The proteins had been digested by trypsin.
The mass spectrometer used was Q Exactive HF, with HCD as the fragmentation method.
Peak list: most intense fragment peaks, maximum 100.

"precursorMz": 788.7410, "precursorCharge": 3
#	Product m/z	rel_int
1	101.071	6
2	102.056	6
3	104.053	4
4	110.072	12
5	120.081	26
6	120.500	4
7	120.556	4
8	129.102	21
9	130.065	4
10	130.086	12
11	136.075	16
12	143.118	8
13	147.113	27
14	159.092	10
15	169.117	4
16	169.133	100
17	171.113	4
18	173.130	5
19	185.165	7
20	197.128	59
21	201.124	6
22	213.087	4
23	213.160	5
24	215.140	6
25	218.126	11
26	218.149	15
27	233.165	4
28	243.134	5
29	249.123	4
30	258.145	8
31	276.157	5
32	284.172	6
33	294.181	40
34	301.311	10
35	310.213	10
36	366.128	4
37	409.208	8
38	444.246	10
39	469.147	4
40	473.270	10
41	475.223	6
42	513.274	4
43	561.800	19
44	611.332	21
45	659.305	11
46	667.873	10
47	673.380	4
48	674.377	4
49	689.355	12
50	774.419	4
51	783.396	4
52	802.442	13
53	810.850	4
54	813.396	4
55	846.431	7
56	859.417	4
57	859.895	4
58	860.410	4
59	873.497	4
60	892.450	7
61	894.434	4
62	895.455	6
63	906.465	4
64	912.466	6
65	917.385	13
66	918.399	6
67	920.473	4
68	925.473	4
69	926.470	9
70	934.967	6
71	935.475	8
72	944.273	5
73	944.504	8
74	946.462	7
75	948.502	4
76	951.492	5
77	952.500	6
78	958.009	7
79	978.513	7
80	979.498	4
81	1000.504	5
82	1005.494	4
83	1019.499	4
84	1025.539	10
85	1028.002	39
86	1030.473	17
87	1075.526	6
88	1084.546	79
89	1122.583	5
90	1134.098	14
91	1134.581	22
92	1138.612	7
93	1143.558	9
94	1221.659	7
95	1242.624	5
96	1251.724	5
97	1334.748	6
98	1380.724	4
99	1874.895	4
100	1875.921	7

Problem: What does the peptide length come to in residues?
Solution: Residues: 20.

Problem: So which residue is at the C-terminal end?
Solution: K = lysine.

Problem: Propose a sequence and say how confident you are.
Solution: PVLGENNRLEVIIEESYDFK
Confidence in the match: 0.99
Next best: none found

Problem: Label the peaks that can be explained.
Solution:
m/z 102.056: immonium E
m/z 120.081: immonium F
m/z 129.102: y1-H2O
m/z 130.086: y1-NH3
m/z 136.075: immonium Y
m/z 143.118: int(LG-CO)
m/z 147.113: y1
m/z 169.133: a2
m/z 171.113: int(LG)
m/z 185.165: int(VL-CO)
m/z 197.128: b2
m/z 213.160: int(VL)
m/z 215.140: int(LE-CO)
m/z 243.134: int(LE)
m/z 294.181: y2
m/z 310.213: b3
m/z 366.128: int(SYD)
m/z 409.208: y3
m/z 513.274: int(NRLE)
m/z 561.800: b10++
m/z 611.332: b11++
m/z 659.305: y5
m/z 667.873: b12++
m/z 917.385: y7
m/z 926.470: y15-NH3++
m/z 934.967: y15++
m/z 935.475: y15++ M+1
m/z 978.513: b17++
m/z 1019.499: y17-NH3++
m/z 1028.002: y17++
m/z 1030.473: y8
m/z 1084.546: y18++
m/z 1122.583: b10
m/z 1143.558: y9
m/z 1221.659: b11
m/z 1242.624: y10
m/z 1334.748: b12

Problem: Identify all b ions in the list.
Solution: b2, b3, b10, b11, b12 and b17.

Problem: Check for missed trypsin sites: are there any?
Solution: Missed sites: 1, after R8.

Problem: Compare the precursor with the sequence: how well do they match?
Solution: The deviation from the calculated m/z of 788.7409 is +0.1 ppm.

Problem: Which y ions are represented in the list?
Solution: y1, y2, y3, y5, y7, y8, y9, y10, y15, y17 and y18.